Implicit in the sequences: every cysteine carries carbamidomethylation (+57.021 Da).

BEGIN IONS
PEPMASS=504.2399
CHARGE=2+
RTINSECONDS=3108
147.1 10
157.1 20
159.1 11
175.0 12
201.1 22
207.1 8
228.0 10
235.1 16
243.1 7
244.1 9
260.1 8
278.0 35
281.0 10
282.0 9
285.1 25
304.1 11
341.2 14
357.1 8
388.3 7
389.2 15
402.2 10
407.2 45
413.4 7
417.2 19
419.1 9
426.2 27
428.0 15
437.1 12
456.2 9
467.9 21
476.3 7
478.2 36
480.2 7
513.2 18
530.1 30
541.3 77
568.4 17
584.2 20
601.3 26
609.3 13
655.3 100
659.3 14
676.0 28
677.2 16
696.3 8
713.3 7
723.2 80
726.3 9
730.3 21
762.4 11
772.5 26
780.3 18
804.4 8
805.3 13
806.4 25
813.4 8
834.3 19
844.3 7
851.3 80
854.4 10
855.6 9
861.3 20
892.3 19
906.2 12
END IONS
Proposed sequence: GVQNMAEMK
How sure: 0.99
Lower-ranked matches: none found
Mods: none
Monoisotopic mass: 1006.4576 Da
Mass error: +7.6 ppm
Neutral mass: 1006.465 Da
Identified fragments: y6 at 723.2 | y7 at 851.3 | y3 at 407.2 | y4 at 478.2 | y2 at 278.0 | b5 at 530.1 | y7++ at 426.2 | b6 at 601.3 | b3 at 285.1 | b7 at 730.3 | b2 at 157.1 | b6-NH3 at 584.2 | b8 at 861.3 | y7-NH3 at 834.3 | b5-NH3 at 513.2 | y5 at 609.3 | y1 at 147.1 | y2-H2O at 260.1 | b7-NH3 at 713.3 | b8-NH3 at 844.3

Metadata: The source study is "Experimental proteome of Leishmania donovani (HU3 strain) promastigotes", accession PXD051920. Origin (species): Leishmania donovani. The sample: strain: HU3; material: promastigote cells; time: mid-logarithmic growth phase; medium: RPMI with 10% fetal bovine serum and hemin. The sample was digested using trypsin. MS/MS acquired on LTQ Orbitrap Velos. Fragment m/z values are accurate only to about 0.5.